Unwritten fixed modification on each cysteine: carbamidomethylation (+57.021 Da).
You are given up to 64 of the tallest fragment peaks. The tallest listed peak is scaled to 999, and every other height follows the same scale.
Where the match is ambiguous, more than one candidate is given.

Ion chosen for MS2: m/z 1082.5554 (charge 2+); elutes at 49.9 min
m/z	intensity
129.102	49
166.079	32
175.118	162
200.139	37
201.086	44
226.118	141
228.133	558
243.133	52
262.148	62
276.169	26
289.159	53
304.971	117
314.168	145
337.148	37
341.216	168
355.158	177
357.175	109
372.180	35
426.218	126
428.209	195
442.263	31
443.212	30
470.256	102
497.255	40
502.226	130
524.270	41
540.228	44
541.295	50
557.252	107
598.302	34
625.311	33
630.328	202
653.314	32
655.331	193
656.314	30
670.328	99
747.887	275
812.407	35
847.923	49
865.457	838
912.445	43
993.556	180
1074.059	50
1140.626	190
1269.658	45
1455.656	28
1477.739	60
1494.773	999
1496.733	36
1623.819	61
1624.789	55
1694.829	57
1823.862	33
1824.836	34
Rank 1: INLEAEPQEFKPIGTAHNR
Probability correct: 99%
Alternative assignments: -
Intensity explained: 86% | Backbone bonds with an ion: 15 of 18 | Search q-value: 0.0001 | Source protein: PDZ and LIM domain protein 3 (Pdlim3, O70209) | Residues: 103-121 | Neutral mass: 2163.096 Da
Ion assignments:
175.12	y1
289.16	y2
426.22	y3
497.26	y4
598.30	y5
655.33	y6
865.46	y8
993.56	y9
1140.63	y10
1269.66	y11
1494.77	y13
747.89	y13^2
1623.82	y14
812.41	y14^2
1694.83	y15
847.92	y15^2
1823.86	y16
912.45	y16^2
228.13	b2
341.22	b3
470.26	b4
541.30	b5
670.33	b6
1477.74	y13-NH3
524.27	b5-NH3
653.31	b6-NH3
200.14	a2
442.26	a4
201.09	EA internal
226.12	PQ internal
243.13	LE internal
276.17	FK internal
314.17	LEA internal
337.15	EPQ-H2O internal
355.16	EPQ internal
357.18	NLE internal
428.21	NLEA internal
443.21	LEAE internal
502.23	PQEF internal

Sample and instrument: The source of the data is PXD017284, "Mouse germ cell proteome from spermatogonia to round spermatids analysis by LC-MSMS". The sample was obtained from Mus musculus. Conditions of this sample: material: male germ cells; fraction: fraction 2. The sample was digested using trypsin. The measurements used Q Exactive HF as the mass spectrometer and HCD for fragmentation.